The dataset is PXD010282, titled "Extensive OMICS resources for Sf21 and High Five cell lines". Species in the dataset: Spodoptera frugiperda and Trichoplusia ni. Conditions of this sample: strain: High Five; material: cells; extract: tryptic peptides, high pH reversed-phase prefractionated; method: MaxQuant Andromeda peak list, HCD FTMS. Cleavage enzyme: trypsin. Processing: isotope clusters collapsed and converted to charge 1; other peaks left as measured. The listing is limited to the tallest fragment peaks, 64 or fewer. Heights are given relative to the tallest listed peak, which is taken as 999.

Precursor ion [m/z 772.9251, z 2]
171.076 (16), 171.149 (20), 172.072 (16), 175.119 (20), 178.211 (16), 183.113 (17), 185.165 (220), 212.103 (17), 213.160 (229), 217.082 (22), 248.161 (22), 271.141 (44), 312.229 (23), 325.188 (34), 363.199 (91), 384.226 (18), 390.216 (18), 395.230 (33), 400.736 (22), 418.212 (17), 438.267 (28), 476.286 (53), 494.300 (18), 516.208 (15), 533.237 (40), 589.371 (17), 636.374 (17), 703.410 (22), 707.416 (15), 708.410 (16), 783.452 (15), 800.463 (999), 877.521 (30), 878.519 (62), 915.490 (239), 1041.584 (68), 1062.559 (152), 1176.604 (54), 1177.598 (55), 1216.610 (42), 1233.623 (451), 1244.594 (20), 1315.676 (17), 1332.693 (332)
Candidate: IVVGNFDPNLISTR (prob. 0.99)
Modified residues: none; Elemental formula: C69H113N19O21; Mass error: -0.1 ppm; Explained intensity: 85%; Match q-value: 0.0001; Order taken from the database: I1-V2, S12-T13
Peak annotations: 172.072: GN internal | 175.119: y1 | 185.165: a2 | 212.103: PN internal | 213.160: b2 | 271.141: VGN internal | 312.229: b3 | 325.188: PNL internal | 363.199: y3 | 400.736: y7++ | 418.212: VGNF internal | 476.286: y4 | 589.371: y5 | 703.410: y6 | 800.463: y7 | 915.490: y8 | 1062.559: y9 | 1176.604: y10 | 1177.598: y10 13C | 1233.623: y11 | 1315.676: y12-NH3 | 1332.693: y12